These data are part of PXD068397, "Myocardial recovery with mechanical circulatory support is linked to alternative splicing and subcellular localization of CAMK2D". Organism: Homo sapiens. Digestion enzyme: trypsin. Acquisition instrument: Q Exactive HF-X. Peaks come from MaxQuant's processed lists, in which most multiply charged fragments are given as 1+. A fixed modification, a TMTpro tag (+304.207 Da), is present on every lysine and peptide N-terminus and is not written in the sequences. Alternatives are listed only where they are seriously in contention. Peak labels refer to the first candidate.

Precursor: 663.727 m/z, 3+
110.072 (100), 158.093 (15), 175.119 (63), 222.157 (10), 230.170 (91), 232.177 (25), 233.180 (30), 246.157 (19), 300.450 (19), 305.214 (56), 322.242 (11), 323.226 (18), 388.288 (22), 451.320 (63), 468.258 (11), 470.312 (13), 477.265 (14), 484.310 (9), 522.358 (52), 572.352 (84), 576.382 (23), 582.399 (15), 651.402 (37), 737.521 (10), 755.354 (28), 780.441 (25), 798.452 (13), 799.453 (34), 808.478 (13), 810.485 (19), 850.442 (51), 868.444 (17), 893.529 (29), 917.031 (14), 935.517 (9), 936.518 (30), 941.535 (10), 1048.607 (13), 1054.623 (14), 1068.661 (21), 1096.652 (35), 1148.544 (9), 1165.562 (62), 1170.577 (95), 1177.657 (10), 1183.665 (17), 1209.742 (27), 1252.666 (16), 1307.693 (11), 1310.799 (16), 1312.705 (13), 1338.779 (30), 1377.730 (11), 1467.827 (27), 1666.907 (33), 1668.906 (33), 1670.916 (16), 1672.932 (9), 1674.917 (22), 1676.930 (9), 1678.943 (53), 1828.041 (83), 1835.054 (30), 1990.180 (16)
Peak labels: y1 +K (451.32); y3 +AE (651.40); y4 +E (780.44); y5 +L (893.53); b3++ +TKE (484.31); b4 +E (1096.65); b5 +L (1209.74); b6 +E (1338.78); a4 (1068.66); intact tag (305.21)
Putative peptide: TKEELEAEK (0.80); TKEELEEAK (0.05)
Two adjacent residues could be the other way round.
Precursor neutral mass: 1988.159 Da